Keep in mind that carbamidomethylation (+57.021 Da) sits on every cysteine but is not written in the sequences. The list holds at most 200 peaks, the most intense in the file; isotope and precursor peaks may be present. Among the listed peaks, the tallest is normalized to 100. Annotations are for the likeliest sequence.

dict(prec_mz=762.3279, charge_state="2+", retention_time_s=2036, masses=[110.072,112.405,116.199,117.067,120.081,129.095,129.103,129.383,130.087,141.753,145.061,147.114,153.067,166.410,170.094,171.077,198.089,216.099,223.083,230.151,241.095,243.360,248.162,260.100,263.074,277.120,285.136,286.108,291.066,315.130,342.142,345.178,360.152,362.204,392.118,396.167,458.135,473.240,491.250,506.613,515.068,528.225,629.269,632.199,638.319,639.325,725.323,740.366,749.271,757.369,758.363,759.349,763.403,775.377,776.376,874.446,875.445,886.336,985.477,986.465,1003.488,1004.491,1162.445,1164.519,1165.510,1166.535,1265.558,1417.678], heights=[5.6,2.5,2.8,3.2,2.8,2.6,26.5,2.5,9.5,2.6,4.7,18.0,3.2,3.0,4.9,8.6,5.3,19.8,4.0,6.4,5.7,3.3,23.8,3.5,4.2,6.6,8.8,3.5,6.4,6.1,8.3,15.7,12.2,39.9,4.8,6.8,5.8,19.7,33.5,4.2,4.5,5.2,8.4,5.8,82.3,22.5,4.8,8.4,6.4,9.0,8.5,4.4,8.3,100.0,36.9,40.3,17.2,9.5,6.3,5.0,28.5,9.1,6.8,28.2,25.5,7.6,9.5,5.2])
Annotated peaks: immonium H (110.072); a_2 (117.067); immonium F (120.081); y_1-H2O (129.103); y_1-NH3 (130.087); b_2 (145.061); y_1 (147.114); internal NT-H2O (198.089); internal NT (216.099); y_2-H2O (230.151); y_2 (248.162); internal FE (277.120); internal HF (285.136); y_3-NH3 (345.178); y_3 (362.204); y_4-H2O (473.240); y_4 (491.250); internal HFEN (528.225); b_6-H2O (632.199); y_5 (638.319); y_5 isotope (639.325); b_7 (749.271); y_6-H2O (757.369); y_6-NH3 (758.363); y_6 (775.377); y_6 isotope (776.376); y_7 (874.446); y_7 isotope (875.445); b_8 (886.336); y_8-H2O (985.477); y_8-NH3 (986.465); y_8 (1003.488); y_8 isotope (1004.491); b_10 (1162.445)
First choice: GSN[+0.9840]TCEVHFENTK
Estimated probability: 95%
Modifications: deamidation on N3 | Theoretical neutral mass: 1522.6358 Da | Mass error: +3.6 ppm | Intensity explained: 74% | Bonds covered: 9 of 12 | Source protein: Complex I assembly factor ACAD9, mitochondrial (ACAD9, Q9H845) | Residues: 267-279 | Organism: Homo sapiens | Order taken from the database: G1-S2, N3-C5

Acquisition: The sample comes from Homo sapiens. The proteins underwent trypsin digestion. Fragment ions were generated by HCD.